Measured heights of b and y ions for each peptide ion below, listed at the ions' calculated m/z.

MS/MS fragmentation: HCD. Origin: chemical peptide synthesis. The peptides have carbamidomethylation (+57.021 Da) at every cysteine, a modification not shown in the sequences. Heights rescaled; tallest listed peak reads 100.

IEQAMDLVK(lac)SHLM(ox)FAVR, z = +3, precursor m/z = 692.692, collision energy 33
(175.119; 51) (y(1))
(243.134; 88) (b(2))
(274.187; 8) (y(2))
(345.224; 22) (y(3))
(371.193; 45) (b(3))
(442.230; 25) (b(4))
(445.239; 13) (y(7)++)
(488.755; 20) (y(8)++)
(492.293; 25) (y(4))
(588.813; 64) (y(9)++)
(638.348; 52) (y(10)++)
(639.328; 28) (y(5))
(694.890; 52) (y(11)++)
(752.403; 90) (y(12)++)
(752.412; 90) (y(6))
(817.923; 55) (y(13)++)
(853.442; 50) (y(14)++)
(889.471; 33) (y(7))
(917.471; 13) (y(15)++)
(976.503; 100) (y(8))
(981.992; 13) (y(16)++)
(1176.619; 70) (y(9))
(1275.688; 14) (y(10))
(1503.799; 12) (y(12))
(1634.839; 6) (y(13))

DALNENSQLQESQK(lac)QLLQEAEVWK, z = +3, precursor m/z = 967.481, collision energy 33
(147.113; 46) (y(1))
(187.071; 27) (b(2))
(300.155; 31) (b(3))
(333.192; 100) (y(2))
(414.198; 28) (b(4))
(432.261; 49) (y(3))
(543.241; 29) (b(5))
(561.303; 38) (y(4))
(632.340; 44) (y(5))
(657.284; 13) (b(6))
(722.396; 9) (y(11)++)
(744.316; 18) (b(7))
(761.383; 53) (y(6))
(889.441; 57) (y(7))
(985.458; 27) (b(9))
(1002.525; 90) (y(8))
(1115.609; 56) (y(9))
(1243.668; 46) (y(10))
(1443.784; 19) (y(11))
(1457.650; 9) (b(13))

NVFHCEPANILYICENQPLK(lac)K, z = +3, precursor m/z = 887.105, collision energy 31
(147.113; 43) (y(1))
(214.119; 6) (b(2))
(347.229; 39) (y(2))
(361.187; 4) (b(3))
(460.313; 5) (y(3))
(498.246; 12) (b(4))
(557.366; 100) (y(4))
(591.772; 4) (b(10)++)
(658.277; 1) (b(5))
(685.424; 6) (y(5))
(799.467; 19) (y(6))
(852.953; 2) (y(13)++)
(928.510; 17) (y(7))
(936.998; 1) (y(15)++)
(1088.541; 3) (y(8))
(1201.625; 1) (y(9))
(1223.598; 1) (y(19)++)
(1590.856; 1) (y(12))
(1872.989; 1) (y(15))

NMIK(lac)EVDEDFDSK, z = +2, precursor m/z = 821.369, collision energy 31
(147.113; 100) (y(1))
(234.145; 46) (y(2))
(246.091; 63) (b(2))
(349.172; 16) (y(3))
(359.175; 36) (b(3))
(496.240; 48) (y(4))
(542.227; 32) (y(9)++)
(559.291; 9) (b(4))
(611.267; 20) (y(5))
(740.310; 28) (y(6))
(748.316; 4) (b(12)++)
(787.402; 4) (b(6))
(855.337; 36) (y(7))
(902.429; 11) (b(7))
(954.405; 36) (y(8))
(1031.471; 1) (b(8))
(1083.448; 6) (y(9))
(1283.564; 42) (y(10))
(1293.567; 1) (b(10))
(1396.648; 18) (y(11))

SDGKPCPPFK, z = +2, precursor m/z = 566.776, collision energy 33
(147.113; 9) (y(1))
(203.066; 6) (b(2))
(260.088; 2) (b(3))
(294.181; 4) (y(2))
(323.137; 1) (b(6)++)
(371.663; 5) (b(7)++)
(373.189; 9) (y(6)++)
(388.183; 1) (b(4))
(391.234; 6) (y(3))
(420.189; 1) (b(8)++)
(437.236; 3) (y(7)++)
(465.747; 6) (y(8)++)
(485.235; 2) (b(5))
(488.287; 86) (y(4))
(523.260; 4) (y(9)++)
(645.266; 6) (b(6))
(648.317; 8) (y(5))
(742.319; 2) (b(7))
(745.370; 100) (y(6))
(873.465; 2) (y(7))
(930.487; 8) (y(8))
(986.440; 3) (b(9))

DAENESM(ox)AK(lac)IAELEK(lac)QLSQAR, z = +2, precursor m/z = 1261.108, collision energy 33
(175.119; 54) (y(1))
(187.071; 12) (b(2))
(246.156; 22) (y(2))
(374.215; 11) (y(3))
(430.157; 12) (b(4))
(461.247; 46) (y(4))
(559.199; 12) (b(5))
(574.331; 36) (y(5))
(702.389; 39) (y(6))
(864.304; 17) (b(8))
(902.505; 37) (y(7))
(1031.548; 36) (y(8))
(1144.632; 42) (y(9))
(1273.675; 45) (y(10))
(1344.712; 100) (y(11))
(1457.796; 60) (y(12))
(1657.912; 13) (y(13))
(1728.949; 20) (y(14))

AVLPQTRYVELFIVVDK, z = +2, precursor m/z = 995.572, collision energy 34
(147.113; 36) (y(1))
(171.113; 6) (b(2))
(262.140; 81) (y(2))
(284.197; 10) (b(3))
(361.208; 100) (y(3))
(381.250; 10) (b(4))
(460.277; 74) (y(4))
(509.308; 7) (b(5))
(573.361; 54) (y(5))

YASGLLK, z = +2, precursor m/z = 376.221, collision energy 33
(147.113; 100) (y(1))
(235.108; 21) (b(2))
(260.197; 99) (y(2))
(373.281; 13) (y(3))
(430.302; 17) (y(4))
(517.334; 58) (y(5))
(588.372; 54) (y(6))

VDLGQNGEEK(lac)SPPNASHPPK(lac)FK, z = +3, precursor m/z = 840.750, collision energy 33
(147.113; 12) (y(1))
(215.103; 16) (b(2))
(294.181; 9) (y(2))
(328.187; 7) (b(3))
(385.208; 4) (b(4))
(492.269; 3) (y(8)++)
(513.267; 7) (b(5))
(591.350; 12) (y(4))
(597.817; 17) (y(10)++)
(627.310; 7) (b(6))
(646.343; 100) (y(11)++)
(688.403; 96) (y(5))
(689.859; 27) (y(12)++)
(789.917; 7) (y(13)++)
(813.374; 3) (b(8))
(825.462; 7) (y(6))
(854.439; 4) (y(14)++)
(912.494; 9) (y(7))
(942.416; 4) (b(9))
(947.471; 11) (y(16)++)
(983.531; 8) (y(8))
(1004.492; 8) (y(17)++)
(1068.521; 3) (y(18)++)
(1097.032; 6) (y(19)++)
(1194.627; 26) (y(10))
(1291.679; 65) (y(11))
(1378.711; 21) (y(12))

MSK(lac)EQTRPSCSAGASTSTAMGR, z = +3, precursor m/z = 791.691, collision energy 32
(175.119; 9) (y(1))
(219.080; 21) (b(2))
(232.140; 20) (y(2))
(363.181; 3) (y(3))
(419.196; 38) (b(3))
(434.218; 18) (y(4))
(467.227; 4) (b(7)++)
(515.753; 2) (b(8)++)
(535.266; 31) (y(5))
(548.238; 28) (b(4))
(559.269; 7) (b(9)++)
(622.298; 67) (y(6))
(672.288; 3) (y(14)++)
(676.297; 4) (b(5))
(723.345; 64) (y(7))
(746.830; 2) (b(13)++)
(777.345; 7) (b(6))
(798.865; 1) (y(16)++)
(810.377; 96) (y(8))
(881.415; 30) (y(9))
(933.446; 58) (b(7))
(938.436; 100) (y(10))
(970.428; 4) (b(18)++)
(1009.473; 29) (y(11))
(1096.505; 20) (y(12))
(1117.531; 10) (b(9))
(1492.652; 1) (b(13))

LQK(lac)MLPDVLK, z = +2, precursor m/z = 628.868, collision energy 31
(147.113; 36) (y(1))
(242.150; 50) (b(2))
(260.197; 22) (y(2))
(342.718; 1) (y(6)++)
(359.265; 15) (y(3))
(442.266; 44) (b(3))
(449.739; 2) (b(7)++)
(474.292; 3) (y(4))
(508.296; 10) (y(8)++)
(571.345; 100) (y(5))
(573.307; 7) (b(4))
(684.429; 41) (y(6))
(686.391; 3) (b(5))
(783.443; 1) (b(6))
(815.470; 51) (y(7))
(1015.586; 100) (y(8))
(1143.644; 3) (y(9))

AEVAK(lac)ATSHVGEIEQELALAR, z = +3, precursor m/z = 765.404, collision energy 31
(175.119; 19) (y(1))
(201.087; 100) (b(2))
(246.156; 17) (y(2))
(300.155; 34) (b(3))
(359.240; 15) (y(3))
(371.193; 26) (b(4))
(372.200; 8) (b(7)++)
(400.735; 3) (y(7)++)
(415.716; 1) (b(8)++)
(430.277; 30) (y(4))
(465.256; 1) (y(8)++)
(484.246; 2) (b(9)++)
(521.798; 1) (y(9)++)
(533.780; 1) (b(10)++)
(543.361; 29) (y(5))
(562.291; 3) (b(11)++)
(571.309; 9) (b(5))
(614.830; 1) (y(11)++)
(626.812; 5) (b(12)++)
(642.346; 5) (b(6))
(672.404; 24) (y(6))
(732.894; 8) (y(13)++)
(743.393; 2) (b(7))
(747.875; 1) (b(14)++)
(776.410; 8) (y(14)++)
(800.462; 29) (y(7))
(826.934; 10) (y(15)++)
(862.452; 28) (y(16)++)
(876.426; 2) (b(16)++)
(929.505; 29) (y(8))
(932.968; 2) (b(17)++)
(962.510; 24) (y(17)++)
(967.484; 3) (b(9))
(968.487; 2) (b(18)++)
(998.029; 33) (y(18)++)
(1042.589; 11) (y(9))
(1047.563; 15) (y(19)++)
(1066.553; 4) (b(10))
(1112.084; 1) (y(20)++)
(1123.574; 4) (b(11))
(1171.632; 4) (y(10))
(1228.653; 35) (y(11))
(1252.617; 13) (b(12))
(1327.722; 14) (y(12))
(1365.701; 5) (b(13))
(1464.781; 1) (y(13))
(1494.743; 3) (b(14))
(1551.812; 1) (y(14))
(1652.860; 2) (y(15))
(1723.897; 1) (y(16))